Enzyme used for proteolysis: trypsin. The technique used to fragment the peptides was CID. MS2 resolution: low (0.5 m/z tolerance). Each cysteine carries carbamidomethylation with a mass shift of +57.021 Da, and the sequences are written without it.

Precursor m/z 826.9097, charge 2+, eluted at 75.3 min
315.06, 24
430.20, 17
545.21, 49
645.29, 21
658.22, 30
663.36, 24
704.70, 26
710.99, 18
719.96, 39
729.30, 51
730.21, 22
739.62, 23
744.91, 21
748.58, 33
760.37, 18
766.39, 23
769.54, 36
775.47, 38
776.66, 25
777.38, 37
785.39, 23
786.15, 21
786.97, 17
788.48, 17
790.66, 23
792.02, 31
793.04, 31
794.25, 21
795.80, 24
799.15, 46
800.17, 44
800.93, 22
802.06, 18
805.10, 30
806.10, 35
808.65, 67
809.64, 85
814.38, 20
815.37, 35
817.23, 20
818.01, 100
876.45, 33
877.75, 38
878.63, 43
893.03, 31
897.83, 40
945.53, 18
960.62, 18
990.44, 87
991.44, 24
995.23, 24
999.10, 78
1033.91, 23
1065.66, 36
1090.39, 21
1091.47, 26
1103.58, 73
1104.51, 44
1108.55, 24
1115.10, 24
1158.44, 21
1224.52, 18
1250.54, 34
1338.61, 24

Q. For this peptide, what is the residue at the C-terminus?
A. K (lysine).

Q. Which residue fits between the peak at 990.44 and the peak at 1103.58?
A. It works out to 113.14, which fits leucine or isoleucine (L/I) (residue mass 113.08).

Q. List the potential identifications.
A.
1. VDTSFLNFAIDDPAK: firm

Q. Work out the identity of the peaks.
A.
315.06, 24 y3
430.20, 17 y4
545.21, 49 y5
645.29, 21 b6-H2O
658.22, 30 y6
663.36, 24 b6
704.70, 26 none
710.99, 18 y13-H2O++
719.96, 39 y13++
729.30, 51 y7
730.21, 22 y7 iso1
739.62, 23 none
744.91, 21 none
748.58, 33 none
760.37, 18 b7-NH3
766.39, 23 none
769.54, 36 none
775.47, 38 none
776.66, 25 none
777.38, 37 b7
785.39, 23 none
786.15, 21 none
786.97, 17 none
788.48, 17 none
790.66, 23 none
792.02, 31 none
793.04, 31 none
794.25, 21 none
795.80, 24 none
799.15, 46 none
800.17, 44 none
800.93, 22 none
802.06, 18 none
805.10, 30 none
806.10, 35 none
808.65, 67 none
809.64, 85 none
814.38, 20 none
815.37, 35 none
817.23, 20 none
818.01, 100 precursor-H2O++
876.45, 33 y8
877.75, 38 none
878.63, 43 none
893.03, 31 none
897.83, 40 none
945.53, 18 none
960.62, 18 none
990.44, 87 y9
991.44, 24 y9 iso1
995.23, 24 none
999.10, 78 none
1033.91, 23 none
1065.66, 36 none
1090.39, 21 none
1091.47, 26 b10-NH3
1103.58, 73 y10
1104.51, 44 y10 iso1
1108.55, 24 b10
1115.10, 24 none
1158.44, 21 none
1224.52, 18 none
1250.54, 34 y11
1338.61, 24 b12